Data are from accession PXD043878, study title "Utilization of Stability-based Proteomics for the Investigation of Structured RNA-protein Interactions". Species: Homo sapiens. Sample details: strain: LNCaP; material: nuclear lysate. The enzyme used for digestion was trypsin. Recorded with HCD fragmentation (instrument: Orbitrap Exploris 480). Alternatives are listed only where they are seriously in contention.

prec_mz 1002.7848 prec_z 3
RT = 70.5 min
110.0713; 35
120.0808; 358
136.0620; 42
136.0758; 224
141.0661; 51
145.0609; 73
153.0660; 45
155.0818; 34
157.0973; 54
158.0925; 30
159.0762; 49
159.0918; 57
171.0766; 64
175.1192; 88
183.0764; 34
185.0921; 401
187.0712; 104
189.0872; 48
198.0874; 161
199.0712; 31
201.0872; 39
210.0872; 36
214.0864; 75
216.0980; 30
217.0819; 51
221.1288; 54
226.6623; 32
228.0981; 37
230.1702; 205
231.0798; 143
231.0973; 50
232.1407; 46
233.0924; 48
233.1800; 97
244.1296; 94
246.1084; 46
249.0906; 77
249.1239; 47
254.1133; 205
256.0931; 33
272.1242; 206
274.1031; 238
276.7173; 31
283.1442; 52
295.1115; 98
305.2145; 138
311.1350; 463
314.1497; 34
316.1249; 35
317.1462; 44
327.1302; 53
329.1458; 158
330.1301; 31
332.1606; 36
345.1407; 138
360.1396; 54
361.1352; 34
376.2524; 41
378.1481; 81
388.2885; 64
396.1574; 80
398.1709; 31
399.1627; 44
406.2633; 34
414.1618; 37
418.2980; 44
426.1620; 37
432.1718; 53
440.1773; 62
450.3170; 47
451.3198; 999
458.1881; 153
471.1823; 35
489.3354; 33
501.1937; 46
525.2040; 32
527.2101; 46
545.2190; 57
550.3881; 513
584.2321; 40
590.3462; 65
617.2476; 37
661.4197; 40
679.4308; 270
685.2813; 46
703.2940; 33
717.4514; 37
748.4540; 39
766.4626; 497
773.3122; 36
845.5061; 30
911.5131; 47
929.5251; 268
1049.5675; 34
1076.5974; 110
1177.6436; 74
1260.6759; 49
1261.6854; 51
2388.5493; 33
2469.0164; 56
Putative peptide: [Acetyl]-AASGESGTSGGGGSTEEAFM[Oxidation]TFYSEVK[TMTpro] (confidence 0.99)
Mods: acetylation on the N-terminus, oxidation on M20 and a TMTpro tag on K27
Molecular formula: C121[13C]7H193N29[15N]2O50S
Calculated monoisotopic mass: 3005.3409 Da
Share of listed intensity explained: 79%
Source protein: DnaJ homolog subfamily C member 8 (DNAJC8, O75937)
Protein positions: 2-28
Protein's organism: Homo sapiens
Peak identities: F immonium 120.08 | Y immonium 136.08 | internal AS-H2O 141.07 | internal SG 145.06 | a2 157.10 | internal AS 159.08 | internal TS-H2O 171.08 | internal EA-H2O 183.08 | b2 185.09 | internal GE 187.07 | internal TS 189.09 | internal ASG-H2O 198.09 | internal ES-H2O 199.07 | internal EA 201.09 | internal ASG 216.10 | internal ES 217.08 | internal TF-CO 221.13 | internal SGT-H2O 228.10 | internal M[Oxidation]T-H2O 231.08 | internal TE 231.10 | a3 244.13 | internal SGT 246.11 | internal M[Oxidation]T 249.09 | internal TF 249.12 | b3-H2O 254.11 | internal SGE-H2O 256.09 | b3 272.12 | internal SGE 274.10 | internal FM[Oxidation] 295.11 | cleaved tag 305.21 | b4-H2O 311.14 | b4 329.15 | internal EEA 330.13 | internal ASGE 345.14 | internal TEE 360.14 | internal SGES 361.14 | internal FM[Oxidation]T-H2O 378.15 | internal FM[Oxidation]T 396.16 | internal FYS 398.17 | b5-H2O 440.18 | y1 451.32 | b5 458.19 | b6-H2O 527.21 | b6 545.22 | y2 550.39 | b7-H2O 584.23 | y3-H2O 661.42 | y3 679.43 | b8-H2O 685.28 | b8 703.29 | y4-H2O 748.45 | y4 766.46 | y5-H2O 911.51 | y5 929.53 | y6 1076.60 | y7 1177.64 | y8-CH4SO 1260.68 | y8-CH4SO iso1 1261.69